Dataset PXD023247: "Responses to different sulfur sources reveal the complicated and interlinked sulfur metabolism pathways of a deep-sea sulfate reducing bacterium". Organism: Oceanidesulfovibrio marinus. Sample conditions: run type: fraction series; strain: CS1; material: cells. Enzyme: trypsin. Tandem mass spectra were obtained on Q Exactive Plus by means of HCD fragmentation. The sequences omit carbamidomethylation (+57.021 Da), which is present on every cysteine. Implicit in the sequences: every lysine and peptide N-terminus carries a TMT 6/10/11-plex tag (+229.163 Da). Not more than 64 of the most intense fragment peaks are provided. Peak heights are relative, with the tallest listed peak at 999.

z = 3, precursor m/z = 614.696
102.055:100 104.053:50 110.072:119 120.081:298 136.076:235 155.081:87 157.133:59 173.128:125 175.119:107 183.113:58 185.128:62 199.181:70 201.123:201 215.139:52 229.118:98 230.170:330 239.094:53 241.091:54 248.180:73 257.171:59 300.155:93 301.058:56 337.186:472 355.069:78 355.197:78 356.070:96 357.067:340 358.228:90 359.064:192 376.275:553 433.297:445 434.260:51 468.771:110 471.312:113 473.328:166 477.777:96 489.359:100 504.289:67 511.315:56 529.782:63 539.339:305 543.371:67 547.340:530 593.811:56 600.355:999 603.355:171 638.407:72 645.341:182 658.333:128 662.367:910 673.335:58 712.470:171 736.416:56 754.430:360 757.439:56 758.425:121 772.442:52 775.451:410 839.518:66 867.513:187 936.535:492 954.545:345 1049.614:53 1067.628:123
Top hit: QLEPGLSIIDNGK
P(correct): 99%
Alternatives: none in contention
Monoisotopic mass: 1841.0664 Da; Bond coverage: 11 of 12; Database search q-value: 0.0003; Source protein: DUF91 domain-containing protein (DQK91_15090, A0A6P1ZDR4); Species: Oceanidesulfovibrio marinus; Measured neutral mass: 1841.066 Da; Residues whose order the peaks leave open: P4-G5
Interpreted peaks:
ion	m/z
imm E	102.055
internal-PG	155.081
internal-LS-CO	173.128
internal-LS-H2O	183.113
internal-LS	201.123
internal-ID	229.118
whole tag	230.170
internal-PGLS	355.197
b1+	358.228
y1+	376.275
y2+	433.297
b2+	471.312
y3+	547.340
b3+	600.355
y4-NH3+	645.341
y4+	662.367
b5-H2O+	736.416
b5+	754.430
y5-H2O+	757.439
y5-NH3+	758.425
y5+	775.451
a6+	839.518
b6+	867.513
b7-H2O+	936.535
b7+	954.545
b8-H2O+	1049.614
b8+	1067.628